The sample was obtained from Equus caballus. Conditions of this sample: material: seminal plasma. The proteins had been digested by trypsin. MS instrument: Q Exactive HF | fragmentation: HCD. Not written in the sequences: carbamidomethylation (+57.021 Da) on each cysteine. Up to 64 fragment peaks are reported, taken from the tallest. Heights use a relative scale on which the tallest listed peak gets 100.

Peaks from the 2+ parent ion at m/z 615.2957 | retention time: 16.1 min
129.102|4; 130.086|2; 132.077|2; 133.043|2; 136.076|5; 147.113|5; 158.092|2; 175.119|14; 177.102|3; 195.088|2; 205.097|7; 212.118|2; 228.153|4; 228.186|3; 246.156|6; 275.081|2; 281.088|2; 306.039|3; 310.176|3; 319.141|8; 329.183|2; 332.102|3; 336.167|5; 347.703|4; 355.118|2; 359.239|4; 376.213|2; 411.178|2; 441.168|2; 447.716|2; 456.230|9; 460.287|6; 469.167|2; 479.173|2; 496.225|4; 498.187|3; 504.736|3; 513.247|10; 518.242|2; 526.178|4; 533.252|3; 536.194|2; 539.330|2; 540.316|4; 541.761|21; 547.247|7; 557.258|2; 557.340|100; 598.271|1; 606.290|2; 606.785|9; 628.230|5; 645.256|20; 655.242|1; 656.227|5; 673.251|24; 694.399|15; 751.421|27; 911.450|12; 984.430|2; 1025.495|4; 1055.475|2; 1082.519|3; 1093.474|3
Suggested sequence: FGNCGHPTLAR (confidence 99%)
Molecular formula: C52H80N18O15S; Theoretical neutral mass: 1228.5771 Da; Mass error: -0.2 ppm; Intensity explained: 83%; Bond coverage: 10 of 10; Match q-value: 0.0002; Protein's organism: Equus caballus; Measured neutral mass: 1228.577 Da
Peak labels: 557.340 (y5), 751.421 (y7), 673.251 (b6), 541.761 (y10++), 645.256 (a6), 694.399 (y6), 175.119 (y1), 911.450 (y8), 513.247 (y9++), 606.785 (precursor-NH3++), 456.230 (y8++), 319.141 (b3), 205.097 (b2), 246.156 (y2), 460.287 (y4), 336.167 (HPT internal), 656.227 (b6-NH3), 347.703 (y6++), 359.239 (y3), 540.316 (y5-NH3), 1025.495 (y9), 1082.519 (y10), 504.736 (y9-NH3++), 177.102 (a2), 533.252 (y10-NH3++), 332.102 (GNC internal), 606.290 (precursor-H2O++), 275.081 (NC internal), 355.118 (CGH internal), 158.092 (y1-NH3), 479.173 (b4), 539.330 (y5-H2O), 536.194 (b5), 1055.475 (b10), 447.716 (y8-NH3++), 984.430 (b9), 133.043 (immonium C(cam)), 195.088 (GH internal), 376.213 (y7++), 655.242 (b6-H2O)